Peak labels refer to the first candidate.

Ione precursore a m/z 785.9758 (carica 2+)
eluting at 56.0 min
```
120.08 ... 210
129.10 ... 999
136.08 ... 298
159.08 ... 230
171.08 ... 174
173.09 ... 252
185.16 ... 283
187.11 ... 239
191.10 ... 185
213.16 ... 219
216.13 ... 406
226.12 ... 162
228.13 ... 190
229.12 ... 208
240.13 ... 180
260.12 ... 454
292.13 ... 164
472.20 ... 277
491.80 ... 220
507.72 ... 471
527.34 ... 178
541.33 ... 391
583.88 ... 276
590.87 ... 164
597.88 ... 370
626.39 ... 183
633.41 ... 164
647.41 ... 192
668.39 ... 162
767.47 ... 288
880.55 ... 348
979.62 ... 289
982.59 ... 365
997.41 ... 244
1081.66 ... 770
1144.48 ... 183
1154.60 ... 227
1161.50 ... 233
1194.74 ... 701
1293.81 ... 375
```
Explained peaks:
- 191.10: y2
- 187.11: b2
- 626.39: b6
- 982.59: b9
- 491.80: b9++
- 1081.66: b10
- 541.33: b10++
- 1194.74: b11
- 597.88: b11++
- 1293.81: b12
- 647.41: b12++
- 173.09: y2-H2O
- 260.12: y3-H2O
- 668.39: internal PTLKEV
Best hit: VSKPTLKEVVIVSAT (confidence 99%)
Modified residues: none
Elemental formula: C71H127N17O22
Explained intensity: 41%
Cleavages seen: 7 of 14
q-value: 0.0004
Protein match: Acetyl-CoA acetyltransferase, mitochondrial (ACAT1, P24752)

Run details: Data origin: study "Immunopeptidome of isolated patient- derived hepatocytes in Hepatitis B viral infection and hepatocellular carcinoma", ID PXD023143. Sample from Homo sapiens. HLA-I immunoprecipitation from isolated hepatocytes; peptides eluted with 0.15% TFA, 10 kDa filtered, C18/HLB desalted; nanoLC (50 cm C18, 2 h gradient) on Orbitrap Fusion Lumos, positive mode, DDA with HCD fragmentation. Experimental condition: extract: HLA-I bound peptides (immunoprecipitation). Sample preparation did not include digestion with a protease. The measurements used Orbitrap Fusion Lumos as the mass spectrometer and HCD for fragmentation.